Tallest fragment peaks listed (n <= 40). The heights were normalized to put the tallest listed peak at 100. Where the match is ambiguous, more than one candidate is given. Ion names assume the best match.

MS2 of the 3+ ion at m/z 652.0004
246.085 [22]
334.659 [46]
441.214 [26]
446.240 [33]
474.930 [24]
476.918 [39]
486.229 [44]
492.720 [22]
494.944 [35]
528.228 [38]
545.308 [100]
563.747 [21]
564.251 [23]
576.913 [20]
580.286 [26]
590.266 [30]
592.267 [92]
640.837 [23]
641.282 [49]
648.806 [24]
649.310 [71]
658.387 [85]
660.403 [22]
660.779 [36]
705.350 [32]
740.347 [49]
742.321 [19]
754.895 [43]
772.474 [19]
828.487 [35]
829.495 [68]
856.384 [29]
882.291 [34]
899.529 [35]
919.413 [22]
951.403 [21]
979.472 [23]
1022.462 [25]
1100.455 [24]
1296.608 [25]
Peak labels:
m/z 446.240: y4
m/z 545.308: y5
m/z 658.387: y6
m/z 828.487: y8
m/z 899.529: y9
m/z 441.214: b4
m/z 641.282: b6
m/z 740.347: b7
m/z 492.720: b9^2
m/z 528.228: b10^2
m/z 563.747: b11^2
m/z 592.267: b12^2
m/z 1296.608: b13
m/z 648.806: b13^2
m/z 705.350: b14^2
m/z 754.895: b15^2
m/z 564.251: b11^2 M+1
Peptide: HTTTAEVDEAAGLIVAEAR
Confidence: almost certain, 99%
Modifications: none; Theoretical neutral mass: 1952.9803 Da; Mass error: -0.5 ppm; Share of listed intensity explained: 50%; Protein's organism: Chlamydomonas reinhardtii

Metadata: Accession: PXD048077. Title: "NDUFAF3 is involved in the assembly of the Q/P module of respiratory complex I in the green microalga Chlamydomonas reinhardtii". organism=Chlamydomonas reinhardtii. Sample conditions: material: purified mitochondria; extract: immunoprecipitation eluate. Digestion was done with trypsin. Source instrument: Q Exactive.